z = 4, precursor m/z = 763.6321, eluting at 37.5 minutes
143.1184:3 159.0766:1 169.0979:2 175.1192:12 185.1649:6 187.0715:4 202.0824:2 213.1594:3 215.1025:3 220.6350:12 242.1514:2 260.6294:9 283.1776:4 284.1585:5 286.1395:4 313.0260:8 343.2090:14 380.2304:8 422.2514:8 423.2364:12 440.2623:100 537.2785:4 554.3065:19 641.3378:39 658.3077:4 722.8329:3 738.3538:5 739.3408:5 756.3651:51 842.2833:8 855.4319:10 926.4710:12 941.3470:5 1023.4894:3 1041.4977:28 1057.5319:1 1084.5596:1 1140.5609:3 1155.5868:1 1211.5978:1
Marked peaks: 159.0766 internal EG-CO; 169.0979 internal PA; 175.1192 y(1); 185.1649 internal LV-CO; 187.0715 internal EG; 202.0824 internal SN; 213.1594 internal LV; 215.1025 internal VD; 220.6350 y(4)^2+; 286.1395 internal AVD; 343.2090 y(3); 422.2514 y(4)-H2O; 423.2364 y(4)-NH3; 440.2623 y(4); 537.2785 y(5)-NH3; 554.3065 y(5); 641.3378 y(6); 738.3538 y(7)-H2O; 739.3408 y(7)-NH3; 756.3651 y(7); 855.4319 y(8); 926.4710 y(9); 1023.4894 y(10)-H2O; 1041.4977 y(10); 1140.5609 y(11); 1211.5978 y(12)
Rank 1: [Acetyl]-NGSSLSLPEGQSLRLVC[Carbamidomethyl]AVDAVDSNPPAR
Est. probability: 0.90
Mods: acetylation on the N-terminus and carbamidomethylation on C17
Explained intensity: 85%
Cleavages seen: 11 of 28
Source protein: Sialic acid-binding Ig-like lectin 9 (SIGLEC9, Q9Y336)
Measured neutral mass: 3050.499 Da
Order taken from the database: N1-C17, P27-A28

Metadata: Organism of origin: Homo sapiens. Fragmentation | HCD.